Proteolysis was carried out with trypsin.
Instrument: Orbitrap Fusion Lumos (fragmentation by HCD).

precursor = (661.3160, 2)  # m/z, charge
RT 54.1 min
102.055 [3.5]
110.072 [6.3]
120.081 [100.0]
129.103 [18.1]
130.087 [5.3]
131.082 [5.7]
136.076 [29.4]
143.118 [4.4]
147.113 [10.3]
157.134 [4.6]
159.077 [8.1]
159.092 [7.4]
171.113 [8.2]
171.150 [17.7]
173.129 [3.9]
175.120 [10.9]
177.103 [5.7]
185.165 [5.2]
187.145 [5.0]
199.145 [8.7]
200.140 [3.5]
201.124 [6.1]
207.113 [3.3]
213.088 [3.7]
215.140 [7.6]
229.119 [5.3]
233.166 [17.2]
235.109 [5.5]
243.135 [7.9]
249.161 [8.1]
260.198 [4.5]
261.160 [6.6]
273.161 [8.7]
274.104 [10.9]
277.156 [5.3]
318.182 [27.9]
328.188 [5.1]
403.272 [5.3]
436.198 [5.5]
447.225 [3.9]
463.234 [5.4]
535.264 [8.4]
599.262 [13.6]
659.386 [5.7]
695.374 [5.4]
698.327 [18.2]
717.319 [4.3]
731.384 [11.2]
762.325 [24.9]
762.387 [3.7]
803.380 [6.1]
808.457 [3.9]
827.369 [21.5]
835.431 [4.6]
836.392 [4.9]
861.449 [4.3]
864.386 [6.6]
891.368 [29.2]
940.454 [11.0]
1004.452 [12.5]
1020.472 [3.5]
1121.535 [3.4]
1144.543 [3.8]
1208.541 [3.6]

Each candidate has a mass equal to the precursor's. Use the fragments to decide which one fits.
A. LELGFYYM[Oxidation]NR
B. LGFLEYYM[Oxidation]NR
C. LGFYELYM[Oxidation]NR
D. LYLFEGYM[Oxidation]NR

B
b and y ions that find a matching peak: 6 for A, 9 for B, 7 for C and 5 for D.

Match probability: 0.99
Peak identities: 120.08 -> imm. F | 136.08 -> imm. Y | 891.37 -> y6 | 318.18 -> b3 | 762.33 -> y5 | 827.37 -> y6-64 | 698.33 -> y5-64 | 233.17 -> int FL-28 | 599.26 -> y4 | 1004.45 -> y7 | 940.45 -> y7-64 | 175.12 -> y1 | 535.26 -> y4-64 | 171.11 -> b2 | 243.14 -> int LE | 215.14 -> int LE-28 | 261.16 -> int FL | 436.20 -> y3 | 143.12 -> a2 | 447.23 -> int GFLE | 1144.54 -> y9-64 | 1208.54 -> y9 | 102.06 -> imm. E